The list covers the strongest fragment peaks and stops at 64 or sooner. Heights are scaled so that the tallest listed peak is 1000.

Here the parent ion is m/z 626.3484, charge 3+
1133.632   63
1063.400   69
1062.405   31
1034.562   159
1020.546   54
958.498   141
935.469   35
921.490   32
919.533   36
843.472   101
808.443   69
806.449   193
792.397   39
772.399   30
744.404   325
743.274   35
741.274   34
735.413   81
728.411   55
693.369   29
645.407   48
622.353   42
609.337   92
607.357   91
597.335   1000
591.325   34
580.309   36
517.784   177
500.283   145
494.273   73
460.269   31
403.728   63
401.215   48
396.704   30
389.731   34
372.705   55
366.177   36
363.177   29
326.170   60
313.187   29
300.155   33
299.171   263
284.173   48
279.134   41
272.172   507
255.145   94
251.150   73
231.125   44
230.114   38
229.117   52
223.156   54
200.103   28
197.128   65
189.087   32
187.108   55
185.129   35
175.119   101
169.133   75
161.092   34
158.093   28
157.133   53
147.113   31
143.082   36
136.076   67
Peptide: DKHLIGAAIDVFPVEPR, 0.99
Calculated mass: 1876.0207 Da
Intensity explained: 80%
Bonds covered: 12 of 16
Neutral mass: 1876.023 Da
Order not shown by the fragments: D1-L4, G6-A7
Annotated peaks: 175.119 is y1 | 272.172 is y2 | 401.215 is y3 | 500.283 is y4 | 597.335 is y5 | 299.171 is y5²⁺ | 744.404 is y6 | 372.705 is y6²⁺ | 843.472 is y7 | 958.498 is y8 | 494.273 is b4 | 607.357 is b5 | 735.413 is b7 | 806.449 is b8 | 403.728 is b8²⁺ | 919.533 is b9 | 460.269 is b9²⁺ | 1034.562 is b10 | 517.784 is b10²⁺ | 1133.632 is b11 | 158.093 is y1-NH3 | 255.145 is y2-NH3 | 580.309 is y5-NH3 | 808.443 is y15-H2O²⁺ | 363.177 is b3-H2O | 143.082 is int. AA | 157.133 is int. AI-CO | 169.133 is int. PV-CO | 185.129 is int. AI | 197.128 is int. PV | 200.103 is int. GAA | 223.156 is int. HL-CO | 229.117 is int. ID | 251.150 is int. HL | 300.155 is int. AID | 313.187 is int. IGAA | 326.170 is int. PVE

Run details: The enzyme used for digestion was trypsin. Run on Q Exactive.